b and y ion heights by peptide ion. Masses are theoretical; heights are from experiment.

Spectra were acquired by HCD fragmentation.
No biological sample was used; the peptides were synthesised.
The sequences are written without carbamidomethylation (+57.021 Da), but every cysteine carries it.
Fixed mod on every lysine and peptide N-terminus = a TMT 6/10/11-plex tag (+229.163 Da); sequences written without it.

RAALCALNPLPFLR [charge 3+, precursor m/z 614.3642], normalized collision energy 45
<peaks>
175.119: 67% y1;
193.639: 8% b1++;
218.139: 8% y3++;
229.158: 5% b2++;
264.676: 12% b3++;
266.666: 6% y4++;
288.203: 12% y2;
321.218: 11% b4++;
386.271: 10% b1;
401.234: 93% b5++;
435.271: 13% y3;
436.752: 47% b6++;
457.308: 4% b2;
493.294: 23% b7++;
528.346: 9% b3;
532.324: 100% y4;
550.316: 44% b8++;
598.842: 3% b9++;
641.430: 14% b4;
645.408: 13% y5;
742.461: 61% y6;
801.460: 20% b5;
856.504: 23% y7;
872.497: 28% b6;
969.588: 7% y8;
985.581: 8% b7;
1040.625: 3% y9;
1099.624: 17% b8;
1200.656: 1% y10
</peaks>

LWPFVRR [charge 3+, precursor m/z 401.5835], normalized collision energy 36
<peaks>
175.119: 100% y1;
215.648: 6% y3++;
331.220: 9% y2;
337.708: 46% y5++;
343.254: 99% b1;
430.288: 12% y3;
430.748: 32% y6++;
514.816: 6% b6++;
529.334: 93% b2;
577.357: 10% y4;
674.410: 28% y5;
773.455: 8% b4;
860.489: 5% y6
</peaks>

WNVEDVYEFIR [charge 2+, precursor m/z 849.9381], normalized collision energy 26
<peaks>
175.119: 42% y1;
288.203: 4% y2;
416.250: 36% b1;
435.271: 35% y3;
530.292: 19% b2;
564.314: 5% y4;
629.361: 18% b3;
727.377: 7% y5;
758.403: 19% b4;
826.446: 96% y6;
873.430: 100% b5;
941.473: 19% y7;
972.499: 24% b6;
1070.515: 19% y8;
1135.562: 11% b7;
1169.584: 13% y9;
1264.605: 35% b8;
1283.627: 36% y10;
1411.673: 15% b9;
1524.757: 16% b10
</peaks>

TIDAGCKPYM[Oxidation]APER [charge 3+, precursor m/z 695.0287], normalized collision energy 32
<peaks>
175.119: 86% y1;
331.218: 29% b1;
559.329: 100% b3;
602.842: 100% b7++;
732.900: 29% b9++;
762.879: 86% y11++;
806.417: 29% b10++;
841.936: 29% b11++;
879.403: 14% y7;
954.984: 43% b13++
</peaks>

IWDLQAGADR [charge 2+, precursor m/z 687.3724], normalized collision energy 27
<peaks>
175.119: 64% y1;
343.254: 52% b1;
418.204: 4% y4;
489.242: 8% y5;
529.334: 12% b2;
617.300: 8% y6;
644.361: 100% b3;
730.384: 96% y7;
757.445: 12% b4;
845.411: 12% y8;
885.503: 20% b5;
956.540: 12% b6;
1013.562: 8% b7;
1031.490: 60% y9;
1084.599: 8% b8;
1199.626: 40% b9
</peaks>

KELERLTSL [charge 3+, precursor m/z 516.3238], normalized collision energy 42
<peaks>
132.102: 44% y1;
219.134: 54% y2;
294.218: 15% b1++;
358.739: 73% b2++;
415.281: 76% b3++;
479.802: 100% b4++;
557.853: 7% b5++;
589.367: 29% y5;
664.919: 5% b7++;
716.471: 5% b2;
718.409: 20% y6;
831.493: 27% y7;
958.597: 7% b4;
960.536: 17% y8
</peaks>

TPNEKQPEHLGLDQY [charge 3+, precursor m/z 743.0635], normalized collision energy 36
<peaks>
182.081: 7% y1;
310.140: 3% y2;
331.218: 35% b1;
425.167: 2% y3;
514.811: 31% b5++;
542.314: 5% b3;
578.840: 77% b6++;
627.366: 5% b7++;
671.356: 8% b4;
691.888: 100% b8++;
708.356: 1% y6;
760.417: 33% b9++;
816.959: 6% b10++;
845.470: 7% b11++;
959.525: 4% b13++;
1071.510: 2% y9;
1156.673: 2% b6
</peaks>

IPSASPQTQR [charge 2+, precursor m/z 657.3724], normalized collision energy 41
<peaks>
175.119: 28% y1;
303.178: 5% y2;
315.172: 3% y5++;
343.254: 52% b1;
404.225: 3% y3;
527.339: 4% b3;
532.284: 1% y4;
598.376: 9% b4;
629.337: 15% y5;
685.408: 16% b5;
716.369: 6% y6;
787.406: 6% y7;
874.438: 10% y8;
910.520: 3% b7;
971.490: 100% y9
</peaks>

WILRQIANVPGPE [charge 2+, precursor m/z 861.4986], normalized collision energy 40
<peaks>
148.060: 2% y1;
245.113: 100% y2;
302.135: 42% y3;
399.187: 42% y4;
416.250: 13% b1;
498.256: 2% y5;
520.334: 5% b6++;
529.334: 12% b2;
555.853: 14% b7++;
612.874: 70% b8++;
642.418: 10% b3;
662.409: 8% b9++;
710.935: 2% b10++;
739.446: 4% b11++;
798.519: 7% b4;
926.577: 2% b5;
1039.661: 2% b6;
1110.698: 3% b7;
1193.664: 2% y11;
1224.741: 21% b8;
1306.748: 3% y12;
1323.810: 3% b9;
1477.884: 1% b11
</peaks>

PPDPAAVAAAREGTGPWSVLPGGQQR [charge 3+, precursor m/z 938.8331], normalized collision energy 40
<peaks>
175.119: 13% y1;
303.178: 2% y2;
327.223: 1% b1;
488.258: 1% y4;
539.303: 49% b3;
545.279: 2% y5;
642.332: 25% y6;
707.393: 3% b5;
755.416: 8% y7;
778.430: 9% b6;
795.925: 2% b15++;
854.484: 4% y8;
862.945: 1% y16++;
877.498: 4% b7;
933.982: 1% y18++;
937.492: 1% b17++;
941.516: 5% y9;
948.535: 3% b8;
969.501: 3% y19++;
981.008: 7% b18++;
1019.035: 1% y20++;
1019.572: 4% b9;
1030.542: 3% b19++;
1054.553: 3% y21++;
1087.084: 4% b20++;
1090.072: 2% y22++;
1127.596: 2% y10;
1138.598: 100% y23++;
1196.112: 2% y24++;
1224.648: 4% y11;
1244.638: 6% y25++;
1281.670: 5% y12;
1320.690: 3% b25++;
1382.718: 1% y13;
1439.739: 6% y14;
1568.782: 2% y15
</peaks>